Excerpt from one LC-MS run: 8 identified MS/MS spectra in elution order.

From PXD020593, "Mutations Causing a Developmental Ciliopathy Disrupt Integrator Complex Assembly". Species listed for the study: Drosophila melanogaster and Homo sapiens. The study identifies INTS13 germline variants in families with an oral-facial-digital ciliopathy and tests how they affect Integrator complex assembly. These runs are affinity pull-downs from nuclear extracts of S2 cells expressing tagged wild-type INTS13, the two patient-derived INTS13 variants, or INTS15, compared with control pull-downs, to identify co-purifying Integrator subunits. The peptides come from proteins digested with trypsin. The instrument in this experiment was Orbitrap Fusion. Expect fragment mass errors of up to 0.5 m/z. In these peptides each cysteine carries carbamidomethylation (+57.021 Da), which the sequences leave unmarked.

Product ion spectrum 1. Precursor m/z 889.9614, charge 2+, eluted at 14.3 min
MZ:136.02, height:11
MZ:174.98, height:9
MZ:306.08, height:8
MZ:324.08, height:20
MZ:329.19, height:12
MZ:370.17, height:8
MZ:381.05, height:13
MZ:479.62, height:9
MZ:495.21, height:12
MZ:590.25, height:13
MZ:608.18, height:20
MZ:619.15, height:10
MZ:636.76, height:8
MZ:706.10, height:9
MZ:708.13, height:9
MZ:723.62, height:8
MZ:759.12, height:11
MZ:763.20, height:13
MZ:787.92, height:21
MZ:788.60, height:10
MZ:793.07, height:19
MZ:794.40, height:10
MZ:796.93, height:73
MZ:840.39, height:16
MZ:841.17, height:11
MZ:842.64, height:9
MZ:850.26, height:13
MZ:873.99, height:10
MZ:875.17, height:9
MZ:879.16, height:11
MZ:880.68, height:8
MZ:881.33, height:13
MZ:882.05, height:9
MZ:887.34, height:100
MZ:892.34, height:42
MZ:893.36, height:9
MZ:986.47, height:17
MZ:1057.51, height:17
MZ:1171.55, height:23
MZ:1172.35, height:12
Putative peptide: SVHGNLNAVPTATSTPGR (high)
Theoretical neutral mass: 1777.9071 Da
Neutral mass: 1777.908 Da
Order not shown by the fragments: S1-V2, P10-T15, P16-G17
Peak annotations:
MZ:136.02, height:11, ann:?
MZ:174.98, height:9, ann:y1
MZ:306.08, height:8, ann:b3-H2O
MZ:324.08, height:20, ann:b3
MZ:329.19, height:12, ann:y3
MZ:370.17, height:8, ann:?
MZ:381.05, height:13, ann:b4
MZ:479.62, height:9, ann:?
MZ:495.21, height:12, ann:b5
MZ:590.25, height:13, ann:b6-H2O
MZ:608.18, height:20, ann:b6
MZ:619.15, height:10, ann:?
MZ:636.76, height:8, ann:?
MZ:706.10, height:9, ann:?
MZ:708.13, height:9, ann:?
MZ:723.62, height:8, ann:?
MZ:759.12, height:11, ann:?
MZ:763.20, height:13, ann:?
MZ:787.92, height:21, ann:?
MZ:788.60, height:10, ann:?
MZ:793.07, height:19, ann:?
MZ:794.40, height:10, ann:?
MZ:796.93, height:73, ann:y16++
MZ:840.39, height:16, ann:?
MZ:841.17, height:11, ann:?
MZ:842.64, height:9, ann:?
MZ:850.26, height:13, ann:?
MZ:873.99, height:10, ann:?
MZ:875.17, height:9, ann:?
MZ:879.16, height:11, ann:?
MZ:880.68, height:8, ann:precursor-H2O++
MZ:881.33, height:13, ann:?
MZ:882.05, height:9, ann:?
MZ:887.34, height:100, ann:y9
MZ:892.34, height:42, ann:b9
MZ:893.36, height:9, ann:b9 13C
MZ:986.47, height:17, ann:y10
MZ:1057.51, height:17, ann:y11
MZ:1171.55, height:23, ann:y12
MZ:1172.35, height:12, ann:y12 13C

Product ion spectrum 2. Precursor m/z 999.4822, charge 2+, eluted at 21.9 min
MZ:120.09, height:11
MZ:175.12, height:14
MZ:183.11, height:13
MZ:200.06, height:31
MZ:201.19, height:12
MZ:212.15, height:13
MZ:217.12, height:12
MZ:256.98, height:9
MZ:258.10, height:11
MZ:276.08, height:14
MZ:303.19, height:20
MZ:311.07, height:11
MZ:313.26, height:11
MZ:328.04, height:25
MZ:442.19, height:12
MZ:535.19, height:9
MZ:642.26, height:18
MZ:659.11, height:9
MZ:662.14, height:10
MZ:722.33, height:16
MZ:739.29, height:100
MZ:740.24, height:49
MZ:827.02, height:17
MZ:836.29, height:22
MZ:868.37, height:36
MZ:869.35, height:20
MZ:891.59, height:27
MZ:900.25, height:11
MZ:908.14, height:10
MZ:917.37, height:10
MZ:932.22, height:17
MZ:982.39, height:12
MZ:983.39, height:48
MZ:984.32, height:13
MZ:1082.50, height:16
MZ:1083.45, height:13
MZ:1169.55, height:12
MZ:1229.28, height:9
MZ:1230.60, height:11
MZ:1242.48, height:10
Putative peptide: AQQPNTEFVDEPPLEQR (high)
Theoretical neutral mass: 1996.9490 Da
Protein: LD24014p (Wdr33, Q9VNG2)
Neutral mass: 1996.950 Da
Order not shown by the fragments: A1-Q2, P4-F8, P13-E15
Peak annotations:
MZ:120.09, height:11, ann:imm(F)
MZ:175.12, height:14, ann:y1
MZ:183.11, height:13, ann:b2-NH3
MZ:200.06, height:31, ann:b2
MZ:201.19, height:12, ann:?
MZ:212.15, height:13, ann:?
MZ:217.12, height:12, ann:?
MZ:256.98, height:9, ann:?
MZ:258.10, height:11, ann:?
MZ:276.08, height:14, ann:?
MZ:303.19, height:20, ann:y2
MZ:311.07, height:11, ann:b3-NH3
MZ:313.26, height:11, ann:?
MZ:328.04, height:25, ann:b3
MZ:442.19, height:12, ann:?
MZ:535.19, height:9, ann:?
MZ:642.26, height:18, ann:y5
MZ:659.11, height:9, ann:?
MZ:662.14, height:10, ann:?
MZ:722.33, height:16, ann:y6-NH3
MZ:739.29, height:100, ann:y6
MZ:740.24, height:49, ann:y6 13C
MZ:827.02, height:17, ann:?
MZ:836.29, height:22, ann:y14++
MZ:868.37, height:36, ann:y7
MZ:869.35, height:20, ann:y7 13C
MZ:891.59, height:27, ann:?
MZ:900.25, height:11, ann:?
MZ:908.14, height:10, ann:?
MZ:917.37, height:10, ann:?
MZ:932.22, height:17, ann:?
MZ:982.39, height:12, ann:?
MZ:983.39, height:48, ann:y8
MZ:984.32, height:13, ann:y8 13C
MZ:1082.50, height:16, ann:y9
MZ:1083.45, height:13, ann:y9 13C
MZ:1169.55, height:12, ann:?
MZ:1229.28, height:9, ann:?
MZ:1230.60, height:11, ann:?
MZ:1242.48, height:10, ann:b11-NH3

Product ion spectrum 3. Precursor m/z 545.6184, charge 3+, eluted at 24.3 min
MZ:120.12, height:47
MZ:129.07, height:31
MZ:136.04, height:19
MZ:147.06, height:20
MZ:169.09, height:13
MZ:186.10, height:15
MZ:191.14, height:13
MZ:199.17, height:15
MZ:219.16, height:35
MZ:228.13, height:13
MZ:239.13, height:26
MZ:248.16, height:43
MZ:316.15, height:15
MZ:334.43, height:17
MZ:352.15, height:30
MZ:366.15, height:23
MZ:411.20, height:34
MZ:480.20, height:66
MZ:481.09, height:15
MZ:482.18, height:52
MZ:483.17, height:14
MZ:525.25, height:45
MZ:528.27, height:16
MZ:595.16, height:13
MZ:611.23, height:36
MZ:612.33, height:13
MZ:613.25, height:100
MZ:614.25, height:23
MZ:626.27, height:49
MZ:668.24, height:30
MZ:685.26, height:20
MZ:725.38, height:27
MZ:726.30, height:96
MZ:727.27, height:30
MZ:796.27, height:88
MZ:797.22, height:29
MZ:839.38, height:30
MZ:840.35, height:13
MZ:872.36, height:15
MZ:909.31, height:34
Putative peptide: THLQMGQILMAYTK (high)
Theoretical neutral mass: 1633.8320 Da
Protein: MAU2 chromatid cohesion factor homolog (Mau2, Q9VFC0)
Neutral mass: 1633.833 Da
Order not shown by the fragments: T1-H2
Peak annotations:
MZ:120.12, height:47, ann:b2++
MZ:129.07, height:31, ann:y1-H2O
MZ:136.04, height:19, ann:imm(Y)
MZ:147.06, height:20, ann:y1
MZ:169.09, height:13, ann:?
MZ:186.10, height:15, ann:?
MZ:191.14, height:13, ann:?
MZ:199.17, height:15, ann:?
MZ:219.16, height:35, ann:?
MZ:228.13, height:13, ann:?
MZ:239.13, height:26, ann:b2
MZ:248.16, height:43, ann:y2
MZ:316.15, height:15, ann:?
MZ:334.43, height:17, ann:?
MZ:352.15, height:30, ann:b3
MZ:366.15, height:23, ann:?
MZ:411.20, height:34, ann:y3
MZ:480.20, height:66, ann:b4
MZ:481.09, height:15, ann:b4 13C
MZ:482.18, height:52, ann:y4
MZ:483.17, height:14, ann:y4 13C
MZ:525.25, height:45, ann:?
MZ:528.27, height:16, ann:?
MZ:595.16, height:13, ann:y5-H2O
MZ:611.23, height:36, ann:b5
MZ:612.33, height:13, ann:b5 13C
MZ:613.25, height:100, ann:y5
MZ:614.25, height:23, ann:y5 13C
MZ:626.27, height:49, ann:?
MZ:668.24, height:30, ann:b6
MZ:685.26, height:20, ann:b12-H2O++
MZ:725.38, height:27, ann:?
MZ:726.30, height:96, ann:y6
MZ:727.27, height:30, ann:y6 13C
MZ:796.27, height:88, ann:b7
MZ:797.22, height:29, ann:b7 13C
MZ:839.38, height:30, ann:y7
MZ:840.35, height:13, ann:y7 13C
MZ:872.36, height:15, ann:?
MZ:909.31, height:34, ann:b8

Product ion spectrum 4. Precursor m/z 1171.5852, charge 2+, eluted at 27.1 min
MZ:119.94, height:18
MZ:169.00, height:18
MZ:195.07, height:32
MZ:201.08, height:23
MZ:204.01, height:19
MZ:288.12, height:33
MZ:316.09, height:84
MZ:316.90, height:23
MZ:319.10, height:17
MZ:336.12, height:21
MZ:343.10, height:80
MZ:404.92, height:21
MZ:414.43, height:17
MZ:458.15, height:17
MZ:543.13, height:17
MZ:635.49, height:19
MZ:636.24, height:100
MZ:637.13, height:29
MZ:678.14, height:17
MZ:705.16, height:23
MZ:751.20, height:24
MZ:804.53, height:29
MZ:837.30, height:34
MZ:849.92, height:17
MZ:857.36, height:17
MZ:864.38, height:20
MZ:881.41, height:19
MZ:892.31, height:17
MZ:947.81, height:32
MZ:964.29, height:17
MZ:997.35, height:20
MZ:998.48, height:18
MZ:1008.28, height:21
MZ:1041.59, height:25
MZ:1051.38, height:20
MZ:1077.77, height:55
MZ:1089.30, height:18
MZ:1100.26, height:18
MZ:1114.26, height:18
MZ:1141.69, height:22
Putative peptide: NDIYVSNITEETVLDPNHLR (fairly high)
Theoretical neutral mass: 2341.1550 Da
Protein: Protein claret segregational (ncd, P20480)
Neutral mass: 2341.156 Da
Order not shown by the fragments: N1-I3, Y4-V13, P16-H18, L19-R20
Peak annotations:
MZ:119.94, height:18, ann:?
MZ:169.00, height:18, ann:?
MZ:195.07, height:32, ann:?
MZ:201.08, height:23, ann:?
MZ:204.01, height:19, ann:?
MZ:288.12, height:33, ann:y2
MZ:316.09, height:84, ann:?
MZ:316.90, height:23, ann:?
MZ:319.10, height:17, ann:?
MZ:336.12, height:21, ann:?
MZ:343.10, height:80, ann:b3
MZ:404.92, height:21, ann:?
MZ:414.43, height:17, ann:?
MZ:458.15, height:17, ann:?
MZ:543.13, height:17, ann:?
MZ:635.49, height:19, ann:?
MZ:636.24, height:100, ann:y5
MZ:637.13, height:29, ann:y5 13C
MZ:678.14, height:17, ann:?
MZ:705.16, height:23, ann:?
MZ:751.20, height:24, ann:y6
MZ:804.53, height:29, ann:?
MZ:837.30, height:34, ann:?
MZ:849.92, height:17, ann:?
MZ:857.36, height:17, ann:?
MZ:864.38, height:20, ann:y7
MZ:881.41, height:19, ann:?
MZ:892.31, height:17, ann:?
MZ:947.81, height:32, ann:?
MZ:964.29, height:17, ann:?
MZ:997.35, height:20, ann:?
MZ:998.48, height:18, ann:?
MZ:1008.28, height:21, ann:?
MZ:1041.59, height:25, ann:?
MZ:1051.38, height:20, ann:?
MZ:1077.77, height:55, ann:?
MZ:1089.30, height:18, ann:?
MZ:1100.26, height:18, ann:?
MZ:1114.26, height:18, ann:?
MZ:1141.69, height:22, ann:?

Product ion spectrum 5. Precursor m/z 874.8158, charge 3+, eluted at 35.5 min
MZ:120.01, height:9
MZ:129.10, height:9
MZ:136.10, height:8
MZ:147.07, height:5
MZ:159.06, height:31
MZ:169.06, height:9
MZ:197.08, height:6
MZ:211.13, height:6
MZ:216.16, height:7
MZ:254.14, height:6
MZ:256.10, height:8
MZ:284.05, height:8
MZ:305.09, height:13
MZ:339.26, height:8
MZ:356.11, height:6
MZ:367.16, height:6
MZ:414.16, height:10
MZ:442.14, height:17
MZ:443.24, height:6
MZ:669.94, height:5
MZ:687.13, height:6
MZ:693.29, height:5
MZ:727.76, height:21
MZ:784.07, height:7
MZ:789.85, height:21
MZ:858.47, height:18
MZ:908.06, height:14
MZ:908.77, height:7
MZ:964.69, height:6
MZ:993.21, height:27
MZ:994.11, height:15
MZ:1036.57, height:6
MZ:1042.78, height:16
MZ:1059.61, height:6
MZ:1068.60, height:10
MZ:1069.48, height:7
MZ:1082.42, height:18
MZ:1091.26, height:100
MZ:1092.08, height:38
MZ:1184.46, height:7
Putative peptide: VGVWPVGLVGGLMVERPLLTEDGTK (fairly high)
Theoretical neutral mass: 2621.4251 Da
Protein: Galactosylgalactosylxylosylprotein 3-beta-glucuronosyltransferase I (GlcAT-I, O97422)
Neutral mass: 2621.426 Da
Order not shown by the fragments: V1-V3, G7-L8, V9-D22, G23-T24
Peak annotations:
MZ:120.01, height:9, ann:?
MZ:129.10, height:9, ann:a2 or y1-H2O
MZ:136.10, height:8, ann:?
MZ:147.07, height:5, ann:y1
MZ:159.06, height:31, ann:imm(W)
MZ:169.06, height:9, ann:?
MZ:197.08, height:6, ann:?
MZ:211.13, height:6, ann:?
MZ:216.16, height:7, ann:?
MZ:254.14, height:6, ann:?
MZ:256.10, height:8, ann:b3
MZ:284.05, height:8, ann:?
MZ:305.09, height:13, ann:y3
MZ:339.26, height:8, ann:?
MZ:356.11, height:6, ann:?
MZ:367.16, height:6, ann:?
MZ:414.16, height:10, ann:a4
MZ:442.14, height:17, ann:b4
MZ:443.24, height:6, ann:b4 13C
MZ:669.94, height:5, ann:?
MZ:687.13, height:6, ann:?
MZ:693.29, height:5, ann:?
MZ:727.76, height:21, ann:y21+++
MZ:784.07, height:7, ann:?
MZ:789.85, height:21, ann:y22+++
MZ:858.47, height:18, ann:y16++ or y8-H2O
MZ:908.06, height:14, ann:y17++
MZ:908.77, height:7, ann:?
MZ:964.69, height:6, ann:?
MZ:993.21, height:27, ann:y19++
MZ:994.11, height:15, ann:?
MZ:1036.57, height:6, ann:?
MZ:1042.78, height:16, ann:y20++
MZ:1059.61, height:6, ann:?
MZ:1068.60, height:10, ann:?
MZ:1069.48, height:7, ann:?
MZ:1082.42, height:18, ann:y21-H2O++ or y21-NH3++
MZ:1091.26, height:100, ann:y21++
MZ:1092.08, height:38, ann:?
MZ:1184.46, height:7, ann:y22++

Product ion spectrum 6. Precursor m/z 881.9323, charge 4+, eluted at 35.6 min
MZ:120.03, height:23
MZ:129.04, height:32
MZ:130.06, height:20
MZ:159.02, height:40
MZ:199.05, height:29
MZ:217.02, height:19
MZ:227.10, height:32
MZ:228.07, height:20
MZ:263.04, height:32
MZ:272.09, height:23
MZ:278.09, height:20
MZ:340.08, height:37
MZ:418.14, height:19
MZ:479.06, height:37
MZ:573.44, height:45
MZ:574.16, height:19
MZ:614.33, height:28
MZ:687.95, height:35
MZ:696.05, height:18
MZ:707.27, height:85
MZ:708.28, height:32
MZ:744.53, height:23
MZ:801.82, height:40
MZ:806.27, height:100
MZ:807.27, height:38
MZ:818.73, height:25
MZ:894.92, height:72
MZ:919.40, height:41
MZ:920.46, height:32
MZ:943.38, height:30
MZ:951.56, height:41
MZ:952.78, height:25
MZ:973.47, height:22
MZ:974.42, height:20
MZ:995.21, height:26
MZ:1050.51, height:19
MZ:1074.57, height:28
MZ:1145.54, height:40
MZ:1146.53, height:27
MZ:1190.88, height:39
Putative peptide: SKSDQLFHNGLFIDWLSEM[+15.9949]DPEIVSTQLMK (high)
Theoretical neutral mass: 3523.7003 Da
Protein: Integrator complex subunit 1 (IntS1, Q9W1C5)
Neutral mass: 3523.700 Da
Order not shown by the fragments: S1-D4, Q5-H8, N9-L11, E18-D20, P21-E22, I23-V24, S25-L28, M29-K30
Peak annotations:
MZ:120.03, height:23, ann:imm(F)
MZ:129.04, height:32, ann:y1-H2O
MZ:130.06, height:20, ann:?
MZ:159.02, height:40, ann:imm(W)
MZ:199.05, height:29, ann:b2-NH3
MZ:217.02, height:19, ann:?
MZ:227.10, height:32, ann:?
MZ:228.07, height:20, ann:?
MZ:263.04, height:32, ann:?
MZ:272.09, height:23, ann:?
MZ:278.09, height:20, ann:y2
MZ:340.08, height:37, ann:?
MZ:418.14, height:19, ann:b4
MZ:479.06, height:37, ann:?
MZ:573.44, height:45, ann:y10++
MZ:574.16, height:19, ann:?
MZ:614.33, height:28, ann:b11++
MZ:687.95, height:35, ann:b12++
MZ:696.05, height:18, ann:?
MZ:707.27, height:85, ann:y6
MZ:708.28, height:32, ann:y6 13C
MZ:744.53, height:23, ann:b13++
MZ:801.82, height:40, ann:b14++
MZ:806.27, height:100, ann:b7 or y7
MZ:807.27, height:38, ann:?
MZ:818.73, height:25, ann:?
MZ:894.92, height:72, ann:b15++
MZ:919.40, height:41, ann:y8
MZ:920.46, height:32, ann:?
MZ:943.38, height:30, ann:b8
MZ:951.56, height:41, ann:b16++
MZ:952.78, height:25, ann:?
MZ:973.47, height:22, ann:?
MZ:974.42, height:20, ann:?
MZ:995.21, height:26, ann:b17++
MZ:1050.51, height:19, ann:b18-H2O++
MZ:1074.57, height:28, ann:?
MZ:1145.54, height:40, ann:y10
MZ:1146.53, height:27, ann:y10 13C
MZ:1190.88, height:39, ann:b20++

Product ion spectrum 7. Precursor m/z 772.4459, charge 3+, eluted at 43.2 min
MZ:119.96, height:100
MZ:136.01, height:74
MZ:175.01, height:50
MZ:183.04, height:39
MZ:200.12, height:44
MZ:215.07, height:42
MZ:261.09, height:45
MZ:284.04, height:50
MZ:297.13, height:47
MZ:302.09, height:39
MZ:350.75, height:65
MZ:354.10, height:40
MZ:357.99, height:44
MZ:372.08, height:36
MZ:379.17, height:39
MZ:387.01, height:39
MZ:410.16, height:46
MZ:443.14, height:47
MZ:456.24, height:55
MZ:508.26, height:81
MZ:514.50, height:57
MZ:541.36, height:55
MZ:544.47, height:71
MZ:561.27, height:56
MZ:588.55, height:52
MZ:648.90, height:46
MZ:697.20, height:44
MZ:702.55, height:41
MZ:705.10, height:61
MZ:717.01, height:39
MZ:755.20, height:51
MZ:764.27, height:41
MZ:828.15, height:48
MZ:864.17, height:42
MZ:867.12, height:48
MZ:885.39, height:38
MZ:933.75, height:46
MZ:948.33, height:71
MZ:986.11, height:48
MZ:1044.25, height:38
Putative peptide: LSTATNLSQQPLLELLYVLAK (fairly high)
Theoretical neutral mass: 2314.3148 Da
Protein: Uncharacterized protein (Dmel\CG4554, Q9W246)
Neutral mass: 2314.316 Da
Order not shown by the fragments: L1-T3, A4-S8, Q9-L13, E14-K21
Peak annotations:
MZ:119.96, height:100, ann:?
MZ:136.01, height:74, ann:imm(Y)
MZ:175.01, height:50, ann:?
MZ:183.04, height:39, ann:?
MZ:200.12, height:44, ann:y2-H2O
MZ:215.07, height:42, ann:?
MZ:261.09, height:45, ann:?
MZ:284.04, height:50, ann:?
MZ:297.13, height:47, ann:?
MZ:302.09, height:39, ann:b3
MZ:350.75, height:65, ann:?
MZ:354.10, height:40, ann:?
MZ:357.99, height:44, ann:?
MZ:372.08, height:36, ann:?
MZ:379.17, height:39, ann:?
MZ:387.01, height:39, ann:?
MZ:410.16, height:46, ann:?
MZ:443.14, height:47, ann:?
MZ:456.24, height:55, ann:?
MZ:508.26, height:81, ann:?
MZ:514.50, height:57, ann:?
MZ:541.36, height:55, ann:?
MZ:544.47, height:71, ann:?
MZ:561.27, height:56, ann:?
MZ:588.55, height:52, ann:?
MZ:648.90, height:46, ann:?
MZ:697.20, height:44, ann:?
MZ:702.55, height:41, ann:?
MZ:705.10, height:61, ann:?
MZ:717.01, height:39, ann:?
MZ:755.20, height:51, ann:?
MZ:764.27, height:41, ann:y13++
MZ:828.15, height:48, ann:?
MZ:864.17, height:42, ann:?
MZ:867.12, height:48, ann:?
MZ:885.39, height:38, ann:?
MZ:933.75, height:46, ann:?
MZ:948.33, height:71, ann:y8
MZ:986.11, height:48, ann:?
MZ:1044.25, height:38, ann:?

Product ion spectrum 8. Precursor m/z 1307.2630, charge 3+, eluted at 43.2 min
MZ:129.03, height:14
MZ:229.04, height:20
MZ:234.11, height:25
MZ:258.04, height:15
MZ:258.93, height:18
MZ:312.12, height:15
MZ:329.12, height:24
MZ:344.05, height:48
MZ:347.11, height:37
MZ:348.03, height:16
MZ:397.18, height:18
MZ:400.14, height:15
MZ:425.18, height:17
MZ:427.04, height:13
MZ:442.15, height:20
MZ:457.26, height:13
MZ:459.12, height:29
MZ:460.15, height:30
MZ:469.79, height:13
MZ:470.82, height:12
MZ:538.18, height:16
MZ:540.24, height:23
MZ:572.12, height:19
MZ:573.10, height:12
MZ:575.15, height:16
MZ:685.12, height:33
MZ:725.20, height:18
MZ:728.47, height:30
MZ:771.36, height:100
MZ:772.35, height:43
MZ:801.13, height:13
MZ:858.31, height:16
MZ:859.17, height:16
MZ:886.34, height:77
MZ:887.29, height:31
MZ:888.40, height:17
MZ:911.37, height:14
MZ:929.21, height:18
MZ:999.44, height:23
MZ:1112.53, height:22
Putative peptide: IADAAATEDAYNEDDGEAGVEEIDPMDLLDPVDILSK (fairly high)
Theoretical neutral mass: 3918.7728 Da
Neutral mass: 3918.767 Da
Order not shown by the fragments: I1-A5, A6-D9, Y11-D24, P25-D27, P31-V32, S36-K37
Peak annotations:
MZ:129.03, height:14, ann:y1-H2O
MZ:229.04, height:20, ann:?
MZ:234.11, height:25, ann:y2
MZ:258.04, height:15, ann:?
MZ:258.93, height:18, ann:?
MZ:312.12, height:15, ann:?
MZ:329.12, height:24, ann:y3-H2O
MZ:344.05, height:48, ann:?
MZ:347.11, height:37, ann:y3
MZ:348.03, height:16, ann:?
MZ:397.18, height:18, ann:?
MZ:400.14, height:15, ann:?
MZ:425.18, height:17, ann:?
MZ:427.04, height:13, ann:?
MZ:442.15, height:20, ann:b5
MZ:457.26, height:13, ann:?
MZ:459.12, height:29, ann:?
MZ:460.15, height:30, ann:y4
MZ:469.79, height:13, ann:?
MZ:470.82, height:12, ann:?
MZ:538.18, height:16, ann:?
MZ:540.24, height:23, ann:?
MZ:572.12, height:19, ann:?
MZ:573.10, height:12, ann:?
MZ:575.15, height:16, ann:y5
MZ:685.12, height:33, ann:?
MZ:725.20, height:18, ann:b8-H2O
MZ:728.47, height:30, ann:y13++
MZ:771.36, height:100, ann:y7
MZ:772.35, height:43, ann:y7 13C
MZ:801.13, height:13, ann:?
MZ:858.31, height:16, ann:b9
MZ:859.17, height:16, ann:?
MZ:886.34, height:77, ann:y8
MZ:887.29, height:31, ann:y8 13C
MZ:888.40, height:17, ann:?
MZ:911.37, height:14, ann:b10-H2O
MZ:929.21, height:18, ann:b10
MZ:999.44, height:23, ann:y9
MZ:1112.53, height:22, ann:y10